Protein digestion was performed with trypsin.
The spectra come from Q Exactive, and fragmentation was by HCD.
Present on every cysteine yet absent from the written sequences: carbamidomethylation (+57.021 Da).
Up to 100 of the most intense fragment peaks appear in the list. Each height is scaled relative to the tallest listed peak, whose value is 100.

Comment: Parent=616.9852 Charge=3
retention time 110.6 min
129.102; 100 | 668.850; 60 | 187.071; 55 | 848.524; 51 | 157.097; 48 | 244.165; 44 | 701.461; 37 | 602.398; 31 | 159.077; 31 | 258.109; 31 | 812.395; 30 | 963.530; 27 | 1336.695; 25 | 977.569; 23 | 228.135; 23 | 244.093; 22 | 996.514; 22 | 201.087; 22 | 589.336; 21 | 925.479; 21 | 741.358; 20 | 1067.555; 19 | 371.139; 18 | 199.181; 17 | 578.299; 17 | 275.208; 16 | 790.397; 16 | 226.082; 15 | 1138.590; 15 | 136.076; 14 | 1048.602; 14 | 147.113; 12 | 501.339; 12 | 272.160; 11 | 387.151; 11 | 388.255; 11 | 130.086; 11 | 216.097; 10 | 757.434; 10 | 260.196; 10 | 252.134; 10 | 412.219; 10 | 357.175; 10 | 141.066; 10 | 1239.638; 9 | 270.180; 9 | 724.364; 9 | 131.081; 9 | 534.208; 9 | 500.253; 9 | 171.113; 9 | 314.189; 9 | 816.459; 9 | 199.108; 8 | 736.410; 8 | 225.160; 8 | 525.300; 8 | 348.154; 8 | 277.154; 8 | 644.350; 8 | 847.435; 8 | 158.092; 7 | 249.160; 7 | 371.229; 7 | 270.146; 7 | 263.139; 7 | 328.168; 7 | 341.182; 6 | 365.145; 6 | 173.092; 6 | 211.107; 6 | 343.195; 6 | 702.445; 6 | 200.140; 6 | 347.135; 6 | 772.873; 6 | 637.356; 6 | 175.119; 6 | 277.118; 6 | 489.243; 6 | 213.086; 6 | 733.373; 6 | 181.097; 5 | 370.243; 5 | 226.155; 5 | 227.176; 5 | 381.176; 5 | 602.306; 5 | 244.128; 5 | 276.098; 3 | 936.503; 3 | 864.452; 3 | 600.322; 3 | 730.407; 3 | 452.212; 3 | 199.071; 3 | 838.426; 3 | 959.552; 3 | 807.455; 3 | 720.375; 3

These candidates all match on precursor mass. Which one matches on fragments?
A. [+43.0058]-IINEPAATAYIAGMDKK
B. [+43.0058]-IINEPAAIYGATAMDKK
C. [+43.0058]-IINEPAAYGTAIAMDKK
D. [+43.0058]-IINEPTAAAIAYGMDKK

D
Matched b and y ions stand at 12 for A, 9 for B, 9 for C and 16 for D.

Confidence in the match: fairly high
Assignments: {"a1": 129.102, "y13++": 668.850, "b1": 157.097, "y7": 812.395, "y13": 1336.695, "y9": 996.514, "y8": 925.479, "y6": 741.358, "y10": 1067.555, "y5": 578.299, "y2": 275.208, "y15++": 790.397, "y11": 1138.590, "imm Y": 136.076, "y1": 147.113, "y1-NH3": 130.086, "y4-H2O++": 252.134, "int. PTAAA": 412.219, "int. INE": 357.175, "y12": 1239.638, "b2": 270.180, "y14-H2O++": 724.364, "int. PTAAAI": 525.300, "int. PTA": 270.146, "int. PTAA": 341.182, "y14++": 733.373, "int. TAA": 244.128, "y16-NH3++": 838.426}